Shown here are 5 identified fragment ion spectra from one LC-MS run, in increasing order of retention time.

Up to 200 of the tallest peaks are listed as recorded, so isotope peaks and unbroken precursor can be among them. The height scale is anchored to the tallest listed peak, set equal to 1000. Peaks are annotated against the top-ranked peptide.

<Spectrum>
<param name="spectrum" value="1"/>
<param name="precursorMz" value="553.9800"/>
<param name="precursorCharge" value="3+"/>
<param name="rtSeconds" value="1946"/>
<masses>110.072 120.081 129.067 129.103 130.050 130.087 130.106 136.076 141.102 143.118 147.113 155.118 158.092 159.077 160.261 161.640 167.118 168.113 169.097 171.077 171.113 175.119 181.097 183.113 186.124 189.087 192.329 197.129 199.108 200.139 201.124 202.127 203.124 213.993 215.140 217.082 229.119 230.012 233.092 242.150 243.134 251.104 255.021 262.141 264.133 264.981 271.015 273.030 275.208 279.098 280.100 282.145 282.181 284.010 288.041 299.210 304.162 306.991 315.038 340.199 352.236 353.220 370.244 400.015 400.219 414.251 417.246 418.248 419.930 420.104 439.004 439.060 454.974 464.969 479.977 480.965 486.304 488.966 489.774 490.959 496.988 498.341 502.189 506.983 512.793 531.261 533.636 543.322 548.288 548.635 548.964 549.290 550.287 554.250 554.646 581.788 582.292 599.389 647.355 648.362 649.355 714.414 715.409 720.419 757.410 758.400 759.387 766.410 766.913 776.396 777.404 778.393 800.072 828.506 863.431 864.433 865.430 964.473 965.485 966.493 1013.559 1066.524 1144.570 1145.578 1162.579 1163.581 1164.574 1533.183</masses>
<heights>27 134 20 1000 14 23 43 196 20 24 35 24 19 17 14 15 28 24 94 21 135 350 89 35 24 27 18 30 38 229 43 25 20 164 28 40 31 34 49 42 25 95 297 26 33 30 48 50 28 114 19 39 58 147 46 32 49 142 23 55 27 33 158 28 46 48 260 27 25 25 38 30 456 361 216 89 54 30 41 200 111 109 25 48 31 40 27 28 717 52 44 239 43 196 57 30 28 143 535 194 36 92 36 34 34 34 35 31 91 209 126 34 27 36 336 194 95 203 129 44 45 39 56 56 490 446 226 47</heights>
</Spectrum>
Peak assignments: 548.29 is y4 | 647.36 is y5 | 1162.58 is y10 | 1163.58 is y10 isotope | 175.12 is y1 | 863.43 is y7 | 417.25 is y3 | 549.29 is y4 isotope | 776.40 is y6 | 964.47 is y8 | 864.43 is y7 isotope | 648.36 is y5 isotope | 370.24 is b4 | 965.49 is y8 isotope | 777.40 is y6 isotope | 498.34 is b5 | 865.43 is y7 2nd isotope | 169.10 is b2-17 | 282.18 is b3-17 | 1145.58 is y10-18 isotope | 1144.57 is y10-18 | 304.16 is y2 | 400.22 is y3-17 | 1013.56 is b10 | 966.49 is y8 2nd isotope | 242.15 is int(GLA) | 531.26 is y4-17 | 757.41 is y14-18(2+) | 353.22 is b4-17 | 299.21 is b3 | 766.41 is y14(2+) | 581.79 is y10(2+) | 582.29 is y10(2+) isotope | 418.25 is y3 isotope | 352.24 is b4-18 | 168.11 is b2-18 | 186.12 is b2 | 141.10 is b3-18(2+) | 158.09 is y1-17
Proposed sequence: KGLAKPTTSEVMLER
Probability correct: 0.90
Molecular formula: C71H126N20O23S
Bond coverage: 13 of 14
Organism: Homo sapiens
Measured neutral mass: 1658.918 Da
Stretches of unproven order: P6-T7

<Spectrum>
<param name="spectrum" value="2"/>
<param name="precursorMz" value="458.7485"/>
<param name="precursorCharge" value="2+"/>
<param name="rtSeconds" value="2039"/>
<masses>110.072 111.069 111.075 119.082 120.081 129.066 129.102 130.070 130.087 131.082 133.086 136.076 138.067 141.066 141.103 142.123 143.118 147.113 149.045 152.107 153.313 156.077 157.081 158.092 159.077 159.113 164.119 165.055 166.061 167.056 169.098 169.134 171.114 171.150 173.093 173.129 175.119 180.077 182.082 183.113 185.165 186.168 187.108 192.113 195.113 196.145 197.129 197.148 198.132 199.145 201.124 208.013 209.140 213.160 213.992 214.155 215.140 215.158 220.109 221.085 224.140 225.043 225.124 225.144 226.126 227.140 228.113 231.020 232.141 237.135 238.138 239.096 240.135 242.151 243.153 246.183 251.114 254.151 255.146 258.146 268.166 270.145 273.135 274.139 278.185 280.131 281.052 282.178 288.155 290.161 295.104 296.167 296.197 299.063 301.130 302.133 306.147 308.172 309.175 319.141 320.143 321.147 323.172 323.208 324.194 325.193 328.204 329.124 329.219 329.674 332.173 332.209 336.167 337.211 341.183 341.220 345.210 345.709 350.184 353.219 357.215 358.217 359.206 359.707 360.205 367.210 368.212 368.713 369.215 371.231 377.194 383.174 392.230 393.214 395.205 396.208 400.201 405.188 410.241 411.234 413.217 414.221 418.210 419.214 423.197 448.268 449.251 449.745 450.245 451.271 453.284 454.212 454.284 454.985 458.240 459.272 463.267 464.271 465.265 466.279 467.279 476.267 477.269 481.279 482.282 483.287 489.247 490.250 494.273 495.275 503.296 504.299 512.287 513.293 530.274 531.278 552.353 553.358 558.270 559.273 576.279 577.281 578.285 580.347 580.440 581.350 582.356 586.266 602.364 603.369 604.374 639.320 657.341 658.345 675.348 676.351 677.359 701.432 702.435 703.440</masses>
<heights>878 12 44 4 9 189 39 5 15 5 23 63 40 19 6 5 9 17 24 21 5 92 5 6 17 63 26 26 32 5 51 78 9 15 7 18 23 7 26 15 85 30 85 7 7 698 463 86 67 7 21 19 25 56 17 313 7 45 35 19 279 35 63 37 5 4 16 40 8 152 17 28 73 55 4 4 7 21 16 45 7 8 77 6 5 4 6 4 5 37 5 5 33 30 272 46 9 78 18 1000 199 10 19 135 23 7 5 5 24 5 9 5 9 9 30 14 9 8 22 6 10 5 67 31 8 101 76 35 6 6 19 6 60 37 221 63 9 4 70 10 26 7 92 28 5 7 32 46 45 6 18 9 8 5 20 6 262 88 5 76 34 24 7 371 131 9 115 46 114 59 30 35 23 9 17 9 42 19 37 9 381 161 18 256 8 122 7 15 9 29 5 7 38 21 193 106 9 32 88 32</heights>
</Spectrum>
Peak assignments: 319.14 is y2 | 110.07 is imm. H | 576.28 is y5 | 481.28 is b5-18 | 214.16 is a2 | 224.14 is b2-18 | 301.13 is y2-18 | 580.35 is b6-18 | 395.21 is int(SAVH) | 320.14 is y2 isotope | 675.35 is y6 | 577.28 is y5 isotope | 237.14 is int(VH) | 323.21 is b3-18 | 482.28 is b5-18 isotope | 581.35 is b6-18 isotope | 489.25 is y4 | 676.35 is y6 isotope | 418.21 is y3 | 187.11 is int(VS) | 185.17 is int(IV-28) | 308.17 is int(AVH) | 240.14 is int(VSA-18) | 410.24 is b4-18 | 359.21 is b7-18(2+) | 396.21 is int(SAVH) isotope | 159.11 is int(VS-28) | 136.08 is imm. Y | 225.12 is b2-17 | 213.16 is int(IV) | 242.15 is b2 | 169.10 is int(VS-18) | 490.25 is y4 isotope | 449.75 is precursor-18(2+) | 302.13 is y2-18 isotope | 215.16 is a2 isotope | 258.15 is int(VSA) | 450.25 is precursor-18(2+) isotope | 111.08 is imm. H isotope | 657.34 is y6-18 | 558.27 is y5-18 | 225.14 is b2-18 isotope | 359.71 is b7-18(2+) isotope | 419.21 is y3 isotope | 182.08 is y1 | 209.14 is int(VH-28) | 324.19 is b3-17 | 658.35 is y6-18 isotope | 141.07 is int(SA-18) | 309.18 is int(AVH) isotope | 578.29 is y5 2nd isotope | 238.14 is int(VH) isotope | 159.08 is int(SA) | 341.22 is b3 | 357.22 is int(VSAV) | 321.15 is y2 2nd isotope | 559.27 is y5-18 isotope | 400.20 is y3-18 | 483.29 is b5-18 2nd isotope | 143.12 is int(AV-28) | 171.11 is int(AV) | 677.36 is y6 2nd isotope | 360.21 is b7-18(2+) 2nd isotope | 582.36 is b6-18 2nd isotope | 371.23 is int(IVSA) | 131.08 is int(SA-28) | 358.22 is int(VSAV) isotope | 226.13 is b2-17 isotope | 243.15 is b2 isotope
Proposed sequence: QIVSAVHY
Probability correct: 0.99
Molecular formula: C42H65N11O12
Bond coverage: 6 of 7
Measured neutral mass: 915.482 Da
Stretches of unproven order: Q1-I2

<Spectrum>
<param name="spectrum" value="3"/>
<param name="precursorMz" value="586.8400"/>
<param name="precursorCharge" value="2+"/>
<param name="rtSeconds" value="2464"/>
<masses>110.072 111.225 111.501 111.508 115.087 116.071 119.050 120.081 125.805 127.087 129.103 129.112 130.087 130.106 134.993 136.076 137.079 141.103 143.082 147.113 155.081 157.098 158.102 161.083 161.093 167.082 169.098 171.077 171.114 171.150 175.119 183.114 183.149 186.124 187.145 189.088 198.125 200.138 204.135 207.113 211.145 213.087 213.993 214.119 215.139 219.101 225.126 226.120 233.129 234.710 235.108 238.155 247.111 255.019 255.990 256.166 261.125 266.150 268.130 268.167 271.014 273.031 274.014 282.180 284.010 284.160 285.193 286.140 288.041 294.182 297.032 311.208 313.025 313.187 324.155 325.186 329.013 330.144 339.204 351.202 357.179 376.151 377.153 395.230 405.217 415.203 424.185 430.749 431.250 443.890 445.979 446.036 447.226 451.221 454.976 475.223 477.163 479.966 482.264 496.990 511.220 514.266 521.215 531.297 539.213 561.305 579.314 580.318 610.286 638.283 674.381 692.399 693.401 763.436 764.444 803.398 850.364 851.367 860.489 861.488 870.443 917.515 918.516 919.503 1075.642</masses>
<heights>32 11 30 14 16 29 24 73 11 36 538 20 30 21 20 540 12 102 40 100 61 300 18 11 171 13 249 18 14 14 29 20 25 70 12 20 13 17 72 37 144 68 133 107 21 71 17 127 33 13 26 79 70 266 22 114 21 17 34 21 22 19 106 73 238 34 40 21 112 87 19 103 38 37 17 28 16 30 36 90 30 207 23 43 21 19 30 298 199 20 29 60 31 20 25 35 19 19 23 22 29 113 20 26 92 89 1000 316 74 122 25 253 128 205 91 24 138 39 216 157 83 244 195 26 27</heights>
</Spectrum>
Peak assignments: 579.31 is y5 | 129.10 is a2 | 580.32 is y5 isotope | 157.10 is b2 | 430.75 is y8(2+) | 692.40 is y6 | 169.10 is int(PA) | 917.52 is y9 | 860.49 is y8 | 763.44 is y7 | 431.25 is y8(2+) isotope | 918.52 is y9 isotope | 161.09 is int(ST-28) | 861.49 is y8 isotope | 211.15 is int(LP) | 693.40 is y6 isotope | 226.12 is int(GPA) | 256.17 is b3 | 141.10 is int(PA-28) | 147.11 is y1 | 764.44 is y7 isotope | 561.31 is y5-18 | 294.18 is y2 | 238.16 is b3-18 | 282.18 is int(PAL) | 120.08 is imm. F | 155.08 is int(GP) | 395.23 is y3 | 285.19 is a4 | 313.19 is b4 | 339.20 is int(GPAL) | 127.09 is int(GP-28) | 268.13 is int(PST-18) | 130.09 is y1-17 | 325.19 is int(VGPA) | 183.15 is int(LP-28) | 482.26 is y4 | 130.11 is a2 isotope | 286.14 is int(PST) | 189.09 is int(ST) | 158.10 is b2 isotope | 171.08 is int(ST-18)
Proposed sequence: GVVGPALPSTFK
Probability correct: 0.99
Molecular formula: C55H89N13O15
Bond coverage: 10 of 11
Organism: Homo sapiens
Measured neutral mass: 1171.665 Da
Stretches of unproven order: G1-V2

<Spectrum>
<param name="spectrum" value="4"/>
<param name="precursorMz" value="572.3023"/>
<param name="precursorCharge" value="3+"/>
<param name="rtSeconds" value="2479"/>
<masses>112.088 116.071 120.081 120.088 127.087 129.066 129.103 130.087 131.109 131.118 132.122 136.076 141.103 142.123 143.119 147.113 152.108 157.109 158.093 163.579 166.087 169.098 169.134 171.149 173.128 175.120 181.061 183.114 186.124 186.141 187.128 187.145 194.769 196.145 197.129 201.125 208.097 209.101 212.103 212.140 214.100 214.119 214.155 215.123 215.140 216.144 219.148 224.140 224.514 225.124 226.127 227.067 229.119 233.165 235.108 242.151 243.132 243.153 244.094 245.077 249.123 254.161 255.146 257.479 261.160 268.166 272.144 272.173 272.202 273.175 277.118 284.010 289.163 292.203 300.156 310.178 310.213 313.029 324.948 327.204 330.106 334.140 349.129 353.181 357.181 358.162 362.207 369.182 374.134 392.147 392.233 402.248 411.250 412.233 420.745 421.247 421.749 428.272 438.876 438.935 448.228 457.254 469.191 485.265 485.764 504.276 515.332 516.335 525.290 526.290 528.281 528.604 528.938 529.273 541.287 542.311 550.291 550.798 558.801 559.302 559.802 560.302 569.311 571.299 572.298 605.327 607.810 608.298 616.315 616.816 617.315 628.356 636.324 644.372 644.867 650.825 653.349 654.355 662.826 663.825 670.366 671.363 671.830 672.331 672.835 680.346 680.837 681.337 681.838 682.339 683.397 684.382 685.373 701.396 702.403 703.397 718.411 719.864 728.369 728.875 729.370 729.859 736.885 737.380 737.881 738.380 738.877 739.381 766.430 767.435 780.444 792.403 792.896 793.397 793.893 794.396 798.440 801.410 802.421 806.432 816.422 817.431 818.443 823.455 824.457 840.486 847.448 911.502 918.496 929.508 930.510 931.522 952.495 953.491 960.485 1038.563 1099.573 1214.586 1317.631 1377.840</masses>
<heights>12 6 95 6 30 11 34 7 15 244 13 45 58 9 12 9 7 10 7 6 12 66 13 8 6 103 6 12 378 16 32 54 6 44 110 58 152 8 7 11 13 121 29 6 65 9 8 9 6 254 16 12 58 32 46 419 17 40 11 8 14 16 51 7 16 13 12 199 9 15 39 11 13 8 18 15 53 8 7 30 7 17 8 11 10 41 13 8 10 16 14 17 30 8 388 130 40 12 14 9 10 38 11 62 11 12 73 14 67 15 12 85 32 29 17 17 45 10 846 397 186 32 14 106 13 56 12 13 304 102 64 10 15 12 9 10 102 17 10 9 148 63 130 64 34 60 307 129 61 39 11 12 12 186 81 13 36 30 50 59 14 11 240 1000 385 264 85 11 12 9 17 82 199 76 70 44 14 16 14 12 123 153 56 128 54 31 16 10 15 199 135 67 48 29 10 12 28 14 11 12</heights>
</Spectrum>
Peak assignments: 737.38 is y12(2+) | 558.80 is y9(2+) | 242.15 is b2 | 559.30 is y9(2+) isotope | 420.75 is y7(2+) | 737.88 is y12(2+) isotope | 680.84 is y11(2+) | 616.32 is y10(2+) | 738.38 is y12(2+) 2nd isotope | 225.12 is b2-17 | 792.90 is y13-17(2+) | 272.17 is y2 | 559.80 is y9(2+) 2nd isotope | 421.25 is y7(2+) isotope | 671.83 is y11-18(2+) | 681.34 is y11(2+) isotope | 823.46 is y7-17 | 175.12 is y1 | 616.82 is y10(2+) isotope | 653.35 is y5-17 | 120.08 is imm. F | 738.88 is y12(2+) 3rd isotope | 792.40 is y13-18(2+) | 793.40 is y13-17(2+) isotope | 793.89 is y13-17(2+) 2nd isotope | 525.29 is y4-17 | 215.14 is int(IQ[+0.9840]-28) | 617.32 is y10(2+) 2nd isotope | 672.33 is y11-18(2+) isotope | 485.27 is y8(2+) | 681.84 is y11(2+) 2nd isotope | 824.46 is y7-17 isotope | 255.15 is y2-17 | 728.37 is b6-18 | 952.50 is y8-17 | 550.29 is y9-17(2+) | 794.40 is y13-17(2+) 3rd isotope | 358.16 is int(IQ[+0.9840]D) | 243.15 is b2 isotope | 421.75 is y7(2+) 2nd isotope | 277.12 is int(FE) | 682.34 is y11(2+) 3rd isotope | 672.84 is y11-18(2+) 2nd isotope | 560.30 is y9(2+) 3rd isotope | 840.49 is y7 | 411.25 is y3-17 | 953.49 is y8-17 isotope | 214.16 is a2 | 1099.57 is y9-17 | 300.16 is int(EGL) | 654.36 is y5-17 isotope | 334.14 is int(FEG) | 542.31 is y4 | 243.13 is int(IQ[+0.9840]) | 254.16 is y2-18 | 801.41 is y13(2+) | 392.15 is int(Q[+0.9840]DF) | 226.13 is b2-17 isotope | 273.18 is y2 isotope | 526.29 is y4-17 isotope | 729.37 is b6-18 isotope | 249.12 is int(FE-28) | 1214.59 is y10-17 | 392.23 is y6(2+) | 572.30 is precursor(3+) | 112.09 is imm. R-17 | 428.27 is y3 | 766.43 is y6-17 | 485.76 is y8(2+) isotope | 157.11 is y1-18 | 550.80 is y9-17(2+) isotope | 767.44 is y6-17 isotope | 216.14 is int(IQ[+0.9840]-28) isotope | 224.14 is b2-18 | 412.23 is y7-17(2+) | 245.08 is int(Q[+0.9840]D) | 158.09 is y1-17
Proposed sequence: LQIQ[+0.9840]DFEGLQNRPR
Probability correct: 0.99
Molecular formula: C74H119N23O24
Bond coverage: 12 of 13
Organism: Homo sapiens
Measured neutral mass: 1713.885 Da
Stretches of unproven order: L9-Q10

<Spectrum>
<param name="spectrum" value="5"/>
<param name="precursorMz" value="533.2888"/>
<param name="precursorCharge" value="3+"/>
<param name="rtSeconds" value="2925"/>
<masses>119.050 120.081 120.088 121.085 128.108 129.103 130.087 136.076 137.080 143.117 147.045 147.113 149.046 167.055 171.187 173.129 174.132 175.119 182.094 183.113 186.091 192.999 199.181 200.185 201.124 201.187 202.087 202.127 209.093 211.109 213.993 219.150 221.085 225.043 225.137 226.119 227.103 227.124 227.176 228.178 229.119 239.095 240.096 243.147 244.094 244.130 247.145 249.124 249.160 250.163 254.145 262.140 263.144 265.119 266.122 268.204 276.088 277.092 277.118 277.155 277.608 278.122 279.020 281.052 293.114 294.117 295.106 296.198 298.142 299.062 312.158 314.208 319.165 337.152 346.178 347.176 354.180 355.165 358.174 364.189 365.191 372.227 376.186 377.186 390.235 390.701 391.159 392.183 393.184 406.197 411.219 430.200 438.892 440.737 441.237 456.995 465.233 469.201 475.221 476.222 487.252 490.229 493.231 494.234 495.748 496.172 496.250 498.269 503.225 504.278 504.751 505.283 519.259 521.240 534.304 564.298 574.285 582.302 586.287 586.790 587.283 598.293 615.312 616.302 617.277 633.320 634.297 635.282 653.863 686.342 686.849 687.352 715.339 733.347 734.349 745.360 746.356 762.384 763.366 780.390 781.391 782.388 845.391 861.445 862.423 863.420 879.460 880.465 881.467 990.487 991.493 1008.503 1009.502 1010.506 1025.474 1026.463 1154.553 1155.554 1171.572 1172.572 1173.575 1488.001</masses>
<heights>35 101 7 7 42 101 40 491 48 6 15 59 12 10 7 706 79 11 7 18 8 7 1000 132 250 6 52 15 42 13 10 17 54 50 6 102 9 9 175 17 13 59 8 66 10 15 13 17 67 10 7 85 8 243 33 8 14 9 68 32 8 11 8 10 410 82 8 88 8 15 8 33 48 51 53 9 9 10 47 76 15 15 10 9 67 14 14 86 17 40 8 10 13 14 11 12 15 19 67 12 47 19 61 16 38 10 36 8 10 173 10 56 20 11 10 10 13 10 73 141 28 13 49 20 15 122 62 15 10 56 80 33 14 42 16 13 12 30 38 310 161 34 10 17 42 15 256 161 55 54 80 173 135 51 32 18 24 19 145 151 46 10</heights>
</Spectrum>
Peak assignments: 199.18 is a2 | 173.13 is int(IS-28) | 136.08 is imm. Y | 293.11 is int(YE) | 780.39 is y6 | 879.46 is y7 | 201.12 is int(IS) | 265.12 is int(YE-28) | 227.18 is b2 | 504.28 is y4 | 1008.50 is y8 | 781.39 is y6 isotope | 880.47 is y7 isotope | 1172.57 is y9 isotope | 1171.57 is y9 | 1009.50 is y8 isotope | 200.19 is a2 isotope | 633.32 is y5 | 120.08 is imm. F | 129.10 is y1-18 | 296.20 is b3-18 | 392.18 is int(YEV) | 262.14 is y2 | 294.12 is int(YE) isotope | 686.85 is y11(2+) isotope | 174.13 is int(IS-28) isotope | 364.19 is int(SIY) | 586.29 is y9(2+) | 277.12 is int(FE) | 249.16 is int(IY-28) | 390.24 is y3 | 243.15 is int(NK) | 493.23 is int(SIYE) | 147.11 is y1 | 505.28 is y4 isotope | 686.34 is y11(2+) | 881.47 is y7 2nd isotope | 990.49 is y8-18 | 346.18 is int(SIY-18) | 1010.51 is y8 2nd isotope | 615.31 is y5-18 | 137.08 is imm. Y isotope | 358.17 is int(NKD) | 487.25 is y4-17 | 1173.58 is y9 2nd isotope | 862.42 is y7-17 | 406.20 is int(IYE) | 130.09 is y1-17 | 495.75 is y8-18(2+) | 763.37 is y6-17 | 496.25 is y8-18(2+) isotope | 782.39 is y6 2nd isotope | 266.12 is int(YE-28) isotope | 687.35 is y11(2+) 2nd isotope | 314.21 is b3 | 277.16 is int(IY) | 762.38 is y6-18 | 519.26 is int(FENK) | 616.30 is y5-17 | 490.23 is int(VFEN) | 183.11 is int(IS-18) | 861.45 is y7-18 | 249.12 is int(FE-28) | 393.18 is int(YEV) isotope | 228.18 is b2 isotope | 219.15 is int(VF-28) | 494.23 is int(SIYE) isotope | 365.19 is int(SIY) isotope | 202.13 is int(IS) isotope | 244.13 is y2-18 | 863.42 is y7-17 isotope | 372.23 is y3-18 | 391.16 is int(FEN) | 390.70 is y6(2+) | 247.15 is int(VF) | 211.11 is int(EV-18) | 229.12 is int(EV) | 278.12 is int(FE) isotope | 504.75 is y8(2+) | 376.19 is int(EVF) | 244.09 is int(EN) | 250.16 is int(IY-28) isotope | 263.14 is y2 isotope | 121.09 is imm. F isotope | 201.19 is a2 2nd isotope
Proposed sequence: IISIYEVFENKDK
Probability correct: 0.99
Molecular formula: C74H116N16O23
Bond coverage: 11 of 12
Organism: Homo sapiens
Measured neutral mass: 1596.845 Da
Stretches of unproven order: none

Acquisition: The sample analysed here came from Homo sapiens. Fragmentation mode: HCD.